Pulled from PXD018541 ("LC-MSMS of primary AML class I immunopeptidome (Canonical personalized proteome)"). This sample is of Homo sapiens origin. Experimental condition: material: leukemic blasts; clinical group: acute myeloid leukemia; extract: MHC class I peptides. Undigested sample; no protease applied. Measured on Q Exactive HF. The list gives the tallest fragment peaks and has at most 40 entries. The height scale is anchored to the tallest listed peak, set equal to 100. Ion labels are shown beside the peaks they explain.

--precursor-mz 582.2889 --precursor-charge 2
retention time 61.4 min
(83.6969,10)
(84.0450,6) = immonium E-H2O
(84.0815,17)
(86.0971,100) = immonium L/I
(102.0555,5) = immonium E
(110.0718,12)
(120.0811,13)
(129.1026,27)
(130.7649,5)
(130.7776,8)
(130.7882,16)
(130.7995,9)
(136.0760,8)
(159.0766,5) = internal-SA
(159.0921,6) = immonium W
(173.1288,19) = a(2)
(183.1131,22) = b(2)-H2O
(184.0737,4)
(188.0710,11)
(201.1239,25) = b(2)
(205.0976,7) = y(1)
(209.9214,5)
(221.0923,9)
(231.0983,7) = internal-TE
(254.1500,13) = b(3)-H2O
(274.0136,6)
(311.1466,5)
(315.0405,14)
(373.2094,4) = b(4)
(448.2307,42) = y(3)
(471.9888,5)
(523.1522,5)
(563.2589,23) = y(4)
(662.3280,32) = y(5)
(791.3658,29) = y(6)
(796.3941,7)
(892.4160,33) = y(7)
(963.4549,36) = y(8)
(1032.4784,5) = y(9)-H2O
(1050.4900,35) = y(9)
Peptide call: ISATEVDSRW
ID confidence: 99%
Next best: nothing close
Molecular formula: C50H78N14O18
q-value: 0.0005
Taxon: Homo sapiens
Observed mass: 1162.563 Da
Residues the ladder does not order: S8-R9